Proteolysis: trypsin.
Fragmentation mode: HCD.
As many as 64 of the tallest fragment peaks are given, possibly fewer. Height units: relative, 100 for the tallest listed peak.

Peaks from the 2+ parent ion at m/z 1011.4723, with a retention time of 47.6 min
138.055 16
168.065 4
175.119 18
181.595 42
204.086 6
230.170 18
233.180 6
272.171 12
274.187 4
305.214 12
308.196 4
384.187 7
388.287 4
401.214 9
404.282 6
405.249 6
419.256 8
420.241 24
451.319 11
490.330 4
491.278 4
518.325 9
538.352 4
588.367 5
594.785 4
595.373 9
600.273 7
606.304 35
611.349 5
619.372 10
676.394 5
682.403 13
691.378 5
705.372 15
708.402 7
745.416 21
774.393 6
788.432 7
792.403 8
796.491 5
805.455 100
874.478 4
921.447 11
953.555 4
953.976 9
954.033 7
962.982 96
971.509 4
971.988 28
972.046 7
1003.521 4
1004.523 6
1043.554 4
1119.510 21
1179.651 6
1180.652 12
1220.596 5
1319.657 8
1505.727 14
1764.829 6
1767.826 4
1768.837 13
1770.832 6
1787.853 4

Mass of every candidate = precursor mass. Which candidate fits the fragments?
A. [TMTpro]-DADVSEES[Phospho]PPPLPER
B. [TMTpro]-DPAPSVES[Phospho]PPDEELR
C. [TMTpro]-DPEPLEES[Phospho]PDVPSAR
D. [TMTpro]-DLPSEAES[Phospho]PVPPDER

Answer: A, [TMTpro]-DADVSEES[Phospho]PPPLPER. How many b and y ions match? 11 for A, 2 for B, 2 for C and 2 for D.

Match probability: 99%
Fragment ions: 175.119: y1, 401.214: y3, 611.349: y5, 708.402: y6, 805.455: y7, 420.241: b1, 491.278: b2, 606.304: b3, 705.372: b4, 792.403: b5, 921.447: b6, 384.187: y3-NH3, 691.378: y6-NH3, 788.432: y7-NH3, 874.478: y8-H3PO4, 1003.521: y9-H3PO4, 774.393: b5-H2O, 1119.510: b8-H3PO4, 308.196: int(PPL), 405.249: int(PPPL), 305.214: intact tag